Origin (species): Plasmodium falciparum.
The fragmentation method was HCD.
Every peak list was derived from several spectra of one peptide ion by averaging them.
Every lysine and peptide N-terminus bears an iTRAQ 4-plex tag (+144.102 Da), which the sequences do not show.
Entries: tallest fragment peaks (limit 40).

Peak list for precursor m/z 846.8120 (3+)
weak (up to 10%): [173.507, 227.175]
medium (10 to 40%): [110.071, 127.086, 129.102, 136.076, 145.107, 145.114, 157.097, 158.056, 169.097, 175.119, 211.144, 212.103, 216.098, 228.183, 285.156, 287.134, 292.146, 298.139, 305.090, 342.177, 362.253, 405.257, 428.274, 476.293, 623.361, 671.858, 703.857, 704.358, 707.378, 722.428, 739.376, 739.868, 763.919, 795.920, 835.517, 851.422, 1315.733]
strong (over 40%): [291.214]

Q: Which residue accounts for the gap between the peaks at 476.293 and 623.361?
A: A residue mass of 147.068, that of phenylalanine (F), matches the observed gap of 147.068.

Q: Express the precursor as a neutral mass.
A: Evaluating 3 × (m/z − 1.00728) gives 2537.414 Da.

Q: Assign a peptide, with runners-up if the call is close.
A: M[Oxidation]INEEELKDAIILVFANK
Reliability: high

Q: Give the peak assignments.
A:
- intact tag, 145.107
- y1, 291.214
- b1, 292.146
- y2, 405.257
- y3, 476.293
- y4, 623.361
- b9^2, 703.857
- b9^2 isotope, 704.358
- y5, 722.428
- b10^2, 739.376
- b10^2 isotope, 739.868
- b11^2, 795.920
- y6, 835.517

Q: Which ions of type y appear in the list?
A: y1, y2, y3, y4, y5 and y6.